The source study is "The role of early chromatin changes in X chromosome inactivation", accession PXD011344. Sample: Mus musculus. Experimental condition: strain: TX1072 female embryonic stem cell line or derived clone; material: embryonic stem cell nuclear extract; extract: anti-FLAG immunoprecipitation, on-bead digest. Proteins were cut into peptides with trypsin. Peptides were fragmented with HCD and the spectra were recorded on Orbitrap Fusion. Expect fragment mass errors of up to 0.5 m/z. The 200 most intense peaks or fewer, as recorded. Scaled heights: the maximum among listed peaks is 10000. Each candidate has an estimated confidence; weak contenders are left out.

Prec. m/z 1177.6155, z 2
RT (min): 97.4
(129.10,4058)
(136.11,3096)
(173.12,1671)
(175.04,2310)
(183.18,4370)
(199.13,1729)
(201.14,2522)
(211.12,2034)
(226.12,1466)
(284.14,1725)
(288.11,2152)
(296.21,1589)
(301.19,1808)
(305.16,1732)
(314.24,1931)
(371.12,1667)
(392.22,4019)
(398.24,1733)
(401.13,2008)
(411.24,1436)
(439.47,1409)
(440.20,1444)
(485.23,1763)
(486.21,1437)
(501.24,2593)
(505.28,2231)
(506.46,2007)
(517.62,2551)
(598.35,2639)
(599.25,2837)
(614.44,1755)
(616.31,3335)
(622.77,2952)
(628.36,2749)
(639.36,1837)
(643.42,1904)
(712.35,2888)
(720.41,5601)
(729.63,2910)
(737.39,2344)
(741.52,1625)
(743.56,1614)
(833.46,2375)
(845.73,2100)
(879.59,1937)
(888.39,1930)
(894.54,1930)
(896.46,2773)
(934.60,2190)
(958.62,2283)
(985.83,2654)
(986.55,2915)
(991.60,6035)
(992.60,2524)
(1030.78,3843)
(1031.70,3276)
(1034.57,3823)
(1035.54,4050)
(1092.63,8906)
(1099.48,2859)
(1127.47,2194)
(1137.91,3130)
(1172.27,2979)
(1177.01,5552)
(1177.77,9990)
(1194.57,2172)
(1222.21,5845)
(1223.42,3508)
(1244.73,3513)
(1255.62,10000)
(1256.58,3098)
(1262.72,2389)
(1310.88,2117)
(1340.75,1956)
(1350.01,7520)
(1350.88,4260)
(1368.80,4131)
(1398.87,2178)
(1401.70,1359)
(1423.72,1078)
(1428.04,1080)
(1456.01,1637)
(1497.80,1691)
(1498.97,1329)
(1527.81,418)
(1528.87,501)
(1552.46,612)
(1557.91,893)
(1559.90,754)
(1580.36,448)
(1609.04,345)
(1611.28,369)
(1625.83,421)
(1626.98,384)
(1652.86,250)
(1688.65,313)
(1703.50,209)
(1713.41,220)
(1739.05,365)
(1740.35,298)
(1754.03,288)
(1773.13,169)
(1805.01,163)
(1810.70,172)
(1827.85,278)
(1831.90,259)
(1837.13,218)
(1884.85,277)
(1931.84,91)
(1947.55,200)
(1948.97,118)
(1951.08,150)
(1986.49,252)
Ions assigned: 1255.62: y(12), 1092.63: y(11), 991.60: y(10), 720.41: y(7), 1368.80: y(13), 129.10: y(1)-H2O, 392.22: y(4), 1244.73: b(11)-H2O, 616.31: b(6), 1256.58: y(12) M+1, 136.11: imm Y, 986.55: b(9), 712.35: b(7)-NH3, 1099.48: b(10), 599.25: b(6)-NH3, 628.36: y(12)^2+, 598.35: b(6)-H2O, 992.60: y(10) M+1, 201.14: y(2)-NH3, 1262.72: b(11), 833.46: y(8), 505.28: y(5), 934.60: y(9), 288.11: y(3)-NH3, 211.12: b(2)-NH3, 301.19: a(3), 398.24: b(4)-H2O, 305.16: y(3), 1497.80: y(14), 1498.97: y(14) M+1, 1625.83: y(15), 1626.98: y(15) M+1, 1739.05: y(16), 1831.90: b(17)-H2O
Sequences that fit:
* LNTSEALQELYTGTISQISSAK: probable
PTMs: none | Explained intensity: 40% | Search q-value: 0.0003 | Organism: Mus musculus